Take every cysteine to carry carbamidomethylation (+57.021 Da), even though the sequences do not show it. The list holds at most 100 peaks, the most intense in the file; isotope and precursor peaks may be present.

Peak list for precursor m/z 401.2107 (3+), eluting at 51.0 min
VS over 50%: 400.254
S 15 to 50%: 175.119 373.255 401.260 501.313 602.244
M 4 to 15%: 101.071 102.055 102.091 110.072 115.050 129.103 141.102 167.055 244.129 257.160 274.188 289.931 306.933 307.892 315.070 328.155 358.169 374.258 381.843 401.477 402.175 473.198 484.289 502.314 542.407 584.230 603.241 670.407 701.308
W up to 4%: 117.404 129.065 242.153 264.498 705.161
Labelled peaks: 175.119 y1; 274.188 y2; 373.255 y3; 501.313 y4; 358.169 b2; 473.198 b3; 602.244 b4; 701.308 b5; 257.160 y2-NH3; 484.289 y4-NH3; 584.230 b4-H2O; 101.071 immonium Q; 102.055 immonium E; 374.258 y3 M+1; 502.314 y4 M+1; 603.241 b4 M+1
Candidate: K[GG]DDEVQVVR (99%)
Mods: a diglycine remnant of ubiquitin on K1; Intensity explained: 45%; Bonds covered: 7 of 8; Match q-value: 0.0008; Order not fixed by the main ion series: K1-D2

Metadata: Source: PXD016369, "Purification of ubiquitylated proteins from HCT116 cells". Organism: Homo sapiens. Experimental condition: strain: HCT116; material: cells; health: colon carcinoma; treatment: untreated; dose: 0 M; time: 0 min; extract: di-Gly peptide enrichment of TUBE-captured ubiquitylated proteins. The proteins were cleaved with trypsin. Instrument used: Q Exactive.